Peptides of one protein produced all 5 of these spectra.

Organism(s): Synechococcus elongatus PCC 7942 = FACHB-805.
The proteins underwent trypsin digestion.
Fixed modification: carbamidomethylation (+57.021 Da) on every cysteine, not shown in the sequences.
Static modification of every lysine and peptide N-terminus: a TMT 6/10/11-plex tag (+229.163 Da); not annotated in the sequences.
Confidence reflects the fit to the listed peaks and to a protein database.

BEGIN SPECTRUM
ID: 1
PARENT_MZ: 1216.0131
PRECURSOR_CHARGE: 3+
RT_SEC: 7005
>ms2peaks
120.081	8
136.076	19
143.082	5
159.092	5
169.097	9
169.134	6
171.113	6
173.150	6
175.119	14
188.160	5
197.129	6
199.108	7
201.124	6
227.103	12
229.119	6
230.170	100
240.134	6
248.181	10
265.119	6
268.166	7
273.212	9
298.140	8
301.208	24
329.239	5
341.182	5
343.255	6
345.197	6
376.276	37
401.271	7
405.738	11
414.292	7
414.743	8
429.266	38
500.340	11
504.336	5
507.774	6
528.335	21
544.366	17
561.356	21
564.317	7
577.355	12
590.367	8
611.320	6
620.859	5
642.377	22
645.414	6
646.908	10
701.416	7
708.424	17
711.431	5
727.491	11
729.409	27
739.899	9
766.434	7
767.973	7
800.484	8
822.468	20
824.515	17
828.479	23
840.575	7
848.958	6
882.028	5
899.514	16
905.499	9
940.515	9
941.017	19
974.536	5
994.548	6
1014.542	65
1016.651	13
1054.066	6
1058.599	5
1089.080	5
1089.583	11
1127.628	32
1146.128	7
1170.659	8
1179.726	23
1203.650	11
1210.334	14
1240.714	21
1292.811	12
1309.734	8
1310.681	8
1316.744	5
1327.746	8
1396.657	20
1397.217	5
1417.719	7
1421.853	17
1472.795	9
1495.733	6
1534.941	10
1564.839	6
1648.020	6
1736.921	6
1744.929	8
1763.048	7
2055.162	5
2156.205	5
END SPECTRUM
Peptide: AQVNSVADLLSYTYEDLLEIKNFGQK (confidence 99%)
Matched peaks:
- 120.081: imm F
- 136.076: imm Y
- 171.113: VA internal
- 201.124: LS internal
- 229.119: DL internal
- 230.170: cleaved tag
- 265.119: YT internal
- 273.212: a1
- 301.208: b1
- 376.276: y1
- 401.271: a2
- 429.266: b2
- 500.340: a3
- 504.336: y2
- 528.335: b3
- 561.356: y3
- 590.367: y6^2+
- 642.377: b4
- 646.908: y7^2+
- 701.416: a5
- 708.424: y4
- 711.431: y8^2+
- 729.409: b5
- 767.973: y9^2+
- 800.484: a6
- 822.468: y5
- 824.515: y10^2+
- 828.479: b6
- 882.028: y11^2+
- 899.514: b7
- 1014.542: b8
- 1127.628: b9
- 1179.726: y6
- 1203.650: y16^2+
- 1210.334: prec-NH3^3+
- 1240.714: b10
- 1292.811: y7
- 1309.734: b11-H2O
- 1316.744: y18^2+
- 1327.746: b11
- 1421.853: y8
- 1472.795: b12-H2O
- 1534.941: y9
- 1648.020: y10
- 1736.921: b14-H2O
- 1763.048: y11
- 2055.162: y13
- 2156.205: y14

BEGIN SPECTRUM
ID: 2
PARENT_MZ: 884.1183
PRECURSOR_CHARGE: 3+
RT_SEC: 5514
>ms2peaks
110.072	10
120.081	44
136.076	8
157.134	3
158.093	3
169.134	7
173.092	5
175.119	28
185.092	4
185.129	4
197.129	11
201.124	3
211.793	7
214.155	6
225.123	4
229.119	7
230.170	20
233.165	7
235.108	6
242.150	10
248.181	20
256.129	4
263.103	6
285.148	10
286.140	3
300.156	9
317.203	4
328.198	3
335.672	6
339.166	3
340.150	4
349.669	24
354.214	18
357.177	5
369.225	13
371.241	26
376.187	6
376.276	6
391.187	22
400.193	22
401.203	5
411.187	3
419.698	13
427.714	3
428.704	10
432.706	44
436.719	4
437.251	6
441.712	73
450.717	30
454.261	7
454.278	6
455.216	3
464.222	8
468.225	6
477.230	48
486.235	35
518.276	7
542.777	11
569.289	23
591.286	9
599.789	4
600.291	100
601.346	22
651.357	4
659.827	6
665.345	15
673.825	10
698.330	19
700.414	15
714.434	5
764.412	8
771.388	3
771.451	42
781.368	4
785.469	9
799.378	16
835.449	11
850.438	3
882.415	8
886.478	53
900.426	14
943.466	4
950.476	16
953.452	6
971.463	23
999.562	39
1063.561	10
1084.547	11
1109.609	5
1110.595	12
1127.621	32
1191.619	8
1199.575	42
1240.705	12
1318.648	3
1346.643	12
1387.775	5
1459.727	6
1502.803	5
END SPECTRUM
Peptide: SHDETTALDFLQLDAVFM[+15.9949]PVR (confidence 99%)
Matched peaks:
- 110.072: imm H
- 120.081: imm F
- 157.134: AL-CO internal
- 158.093: y1-NH3
- 169.134: PV-CO internal
- 173.092: TA internal
- 175.119: y1
- 185.129: AL internal
- 197.129: PV internal
- 201.124: LD-CO internal
- 214.155: LQ-CO internal
- 229.119: LD internal
- 230.170: cleaved tag
- 235.108: DF-CO internal
- 242.150: LQ internal
- 263.103: DF internal
- 285.148: b3^2+
- 286.140: DAV internal
- 300.156: ALD internal
- 317.203: b1
- 349.669: b4^2+
- 354.214: y3-NH3
- 357.177: QLD internal
- 371.241: y3
- 376.187: LDF internal
- 391.187: b5-H2O^2+
- 400.193: b5^2+
- 401.203: TALD internal
- 441.712: b6-H2O^2+
- 450.717: b6^2+
- 454.261: b2
- 454.278: y4-CH4SO
- 477.230: b7-H2O^2+
- 486.235: b7^2+
- 518.276: y4
- 542.777: b8^2+
- 569.289: b3
- 591.286: b9-H2O^2+
- 600.291: b9^2+
- 601.346: y5-CH4SO
- 665.345: y5
- 673.825: b10^2+
- 698.330: b4
- 700.414: y6-CH4SO
- 764.412: y6
- 771.388: a5
- 771.451: y7-CH4SO
- 781.368: b5-H2O
- 799.378: b5
- 835.449: y7
- 882.415: b6-H2O
- 886.478: y8-CH4SO
- 900.426: b6
- 943.466: a7
- 950.476: y8
- 953.452: b7-H2O
- 971.463: b7
- 999.562: y9-CH4SO
- 1063.561: y9
- 1084.547: b8
- 1127.621: y10-CH4SO
- 1191.619: y10
- 1199.575: b9
- 1240.705: y11-CH4SO
- 1318.648: a10
- 1346.643: b10
- 1387.775: y12-CH4SO
- 1459.727: b11
- 1502.803: y13-CH4SO

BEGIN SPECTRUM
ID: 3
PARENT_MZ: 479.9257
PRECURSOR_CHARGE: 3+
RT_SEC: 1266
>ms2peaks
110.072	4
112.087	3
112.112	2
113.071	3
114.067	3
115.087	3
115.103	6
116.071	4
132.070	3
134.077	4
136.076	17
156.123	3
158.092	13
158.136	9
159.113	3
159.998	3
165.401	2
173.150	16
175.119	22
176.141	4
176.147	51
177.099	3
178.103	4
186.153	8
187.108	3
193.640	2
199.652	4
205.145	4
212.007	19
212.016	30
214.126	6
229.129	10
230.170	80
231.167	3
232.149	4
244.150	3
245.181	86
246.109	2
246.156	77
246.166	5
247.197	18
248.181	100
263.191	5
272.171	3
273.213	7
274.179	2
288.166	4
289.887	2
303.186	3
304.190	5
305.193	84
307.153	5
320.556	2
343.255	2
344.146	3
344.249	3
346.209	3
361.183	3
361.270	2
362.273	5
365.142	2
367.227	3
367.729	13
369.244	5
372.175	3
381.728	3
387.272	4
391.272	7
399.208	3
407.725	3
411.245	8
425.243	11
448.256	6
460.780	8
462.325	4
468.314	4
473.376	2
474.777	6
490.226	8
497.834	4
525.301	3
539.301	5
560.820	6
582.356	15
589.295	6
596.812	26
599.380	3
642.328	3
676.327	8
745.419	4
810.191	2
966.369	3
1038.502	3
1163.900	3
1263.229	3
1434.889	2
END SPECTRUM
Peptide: RVNYSVEDAR (confidence 99%)
Matched peaks:
- 112.087: imm R-NH3
- 136.076: imm Y
- 158.092: y1-NH3
- 175.119: y1
- 193.640: b1^2+
- 229.129: y2-NH3
- 230.170: cleaved tag
- 246.156: y2
- 344.146: VED internal
- 361.183: y3
- 381.728: b4^2+
- 425.243: b5^2+
- 468.314: b2-NH3
- 474.777: b6^2+
- 490.226: y4
- 539.301: b7^2+
- 582.356: b3-NH3
- 589.295: y5
- 596.812: b8^2+
- 599.380: b3
- 676.327: y6
- 745.419: b4-NH3

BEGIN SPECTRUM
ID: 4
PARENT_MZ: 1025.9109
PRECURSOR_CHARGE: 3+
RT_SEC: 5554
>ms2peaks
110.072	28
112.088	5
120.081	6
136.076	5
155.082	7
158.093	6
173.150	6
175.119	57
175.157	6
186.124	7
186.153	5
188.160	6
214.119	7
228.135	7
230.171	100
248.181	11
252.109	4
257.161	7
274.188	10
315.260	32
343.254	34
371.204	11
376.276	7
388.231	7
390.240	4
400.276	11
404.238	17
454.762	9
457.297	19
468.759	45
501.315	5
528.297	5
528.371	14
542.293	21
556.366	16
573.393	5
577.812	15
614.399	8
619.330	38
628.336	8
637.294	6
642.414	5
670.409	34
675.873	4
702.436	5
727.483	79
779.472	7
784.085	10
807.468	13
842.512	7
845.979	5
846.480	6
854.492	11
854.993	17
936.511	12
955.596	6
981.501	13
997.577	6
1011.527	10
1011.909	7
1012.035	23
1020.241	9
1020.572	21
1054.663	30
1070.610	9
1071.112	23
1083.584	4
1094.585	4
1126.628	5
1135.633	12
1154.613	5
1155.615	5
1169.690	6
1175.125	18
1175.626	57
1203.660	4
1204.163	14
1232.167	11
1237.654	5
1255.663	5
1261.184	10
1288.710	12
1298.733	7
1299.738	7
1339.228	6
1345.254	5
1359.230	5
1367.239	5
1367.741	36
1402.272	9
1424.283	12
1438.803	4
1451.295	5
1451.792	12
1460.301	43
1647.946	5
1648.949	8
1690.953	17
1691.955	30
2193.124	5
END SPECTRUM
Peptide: IGGVNHEFATIPGVREDVLDILLNVR (confidence 99%)
Matched peaks:
- 110.072: imm H
- 112.088: imm R-NH3
- 120.081: imm F
- 155.082: PG internal
- 158.093: y1-NH3
- 175.119: y1
- 186.124: VN-CO internal
- 214.119: VN internal
- 228.135: LN internal
- 230.171: cleaved tag
- 252.109: NH internal
- 257.161: y2-NH3
- 274.188: y2
- 315.260: a1
- 343.254: b1
- 371.204: y3-NH3
- 388.231: y3
- 400.276: b2
- 404.238: b6^2+
- 457.297: b3
- 468.759: b7^2+
- 501.315: y4
- 528.371: a4
- 542.293: b8^2+
- 556.366: b4
- 577.812: b9^2+
- 614.399: y5
- 619.330: b10-H2O^2+
- 628.336: b10^2+
- 642.414: a5
- 670.409: b5
- 675.873: b11-H2O^2+
- 727.483: y6
- 779.472: a6
- 807.468: b6
- 842.512: y7
- 845.979: y15-NH3^2+
- 846.480: y15-NH3^2+ 13C
- 854.492: y15^2+
- 854.993: y15^2+ 13C
- 936.511: b7
- 955.596: y8
- 1011.527: b17^2+
- 1012.035: b17^2+ 13C
- 1020.241: prec-NH3^3+
- 1020.572: prec-NH3^3+ 13C
- 1054.663: y9
- 1070.610: y19^2+
- 1071.112: y19^2+ 13C
- 1083.584: b8
- 1126.628: y20-NH3^2+
- 1154.613: b9
- 1155.615: b9 13C
- 1169.690: y10
- 1175.125: b20^2+
- 1203.660: y21^2+
- 1237.654: b10-H2O
- 1255.663: b10
- 1298.733: y11
- 1299.738: y11 13C
- 1367.239: y25^2+
- 1451.295: b25^2+
- 1451.792: b25^2+ 13C
- 1690.953: y15-NH3
- 1691.955: y15-NH3 13C

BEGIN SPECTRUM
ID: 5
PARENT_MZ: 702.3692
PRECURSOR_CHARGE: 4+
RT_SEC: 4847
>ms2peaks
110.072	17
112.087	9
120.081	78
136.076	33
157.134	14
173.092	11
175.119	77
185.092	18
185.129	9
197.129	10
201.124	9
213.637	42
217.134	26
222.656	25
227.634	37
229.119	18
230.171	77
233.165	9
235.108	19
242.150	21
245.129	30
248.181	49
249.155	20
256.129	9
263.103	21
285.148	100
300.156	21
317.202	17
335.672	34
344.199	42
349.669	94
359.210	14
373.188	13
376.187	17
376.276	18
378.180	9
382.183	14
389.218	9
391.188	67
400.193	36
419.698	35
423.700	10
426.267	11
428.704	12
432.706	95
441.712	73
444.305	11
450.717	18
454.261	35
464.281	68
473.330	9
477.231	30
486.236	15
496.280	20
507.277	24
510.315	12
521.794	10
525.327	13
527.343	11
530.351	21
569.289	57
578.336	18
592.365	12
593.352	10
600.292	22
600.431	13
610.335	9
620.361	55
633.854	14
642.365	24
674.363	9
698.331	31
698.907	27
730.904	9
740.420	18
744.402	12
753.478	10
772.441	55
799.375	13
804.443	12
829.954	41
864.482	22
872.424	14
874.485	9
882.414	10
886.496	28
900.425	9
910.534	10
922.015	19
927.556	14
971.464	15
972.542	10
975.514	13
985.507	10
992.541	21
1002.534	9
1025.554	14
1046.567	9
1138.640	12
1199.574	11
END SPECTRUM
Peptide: SHDETTALDFLQLDAVFM[+15.9949]PVRR (confidence 99%)
Matched peaks:
- 110.072: imm H
- 112.087: imm R-NH3
- 120.081: imm F
- 175.119: y1
- 227.634: b2^2+
- 230.171: cleaved tag
- 285.148: b3^2+
- 300.156: ALD internal
- 317.202: b1
- 349.669: b4^2+
- 376.187: LDF internal
- 389.218: FLQ internal
- 391.188: b5-H2O^2+
- 400.193: b5^2+
- 426.267: a2
- 441.712: b6-H2O^2+
- 450.717: b6^2+
- 454.261: b2
- 464.281: y8-CH4SO^2+
- 477.231: b7-H2O^2+
- 486.236: b7^2+
- 496.280: y8^2+
- 510.315: y4-NH3
- 527.343: y4
- 569.289: b3
- 578.336: y10-CH4SO^2+
- 600.292: b9^2+
- 610.335: y10^2+
- 698.331: b4
- 698.907: y12-CH4SO^2+
- 730.904: y12^2+
- 772.441: y13-CH4SO^2+
- 799.375: b5
- 804.443: y13^2+
- 882.414: b6-H2O
- 900.425: b6
- 927.556: y8-CH4SO
- 971.464: b7
- 1199.574: b9
Probably co-isolated: YNLPFQLLSDAGDRLR/3 at m/z 703.06, with y3 444.305, b2 507.277, b3 620.361, b5 864.482, b6 992.541, y9 1002.534

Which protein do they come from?
DNA-directed RNA polymerase subunit alpha (rpoA, Q31L30).

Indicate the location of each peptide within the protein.
IGGVNHEFATIPGVREDVLDILLNVR (57-82), SHDETTALDFLQLDAVFMPVR (153-173), SHDETTALDFLQLDAVFMPVRR (153-174), RVNYSVEDAR (174-183), AQVNSVADLLSYTYEDLLEIKNFGQK (262-287).

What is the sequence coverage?
27% coverage, from 83 of 309 residues.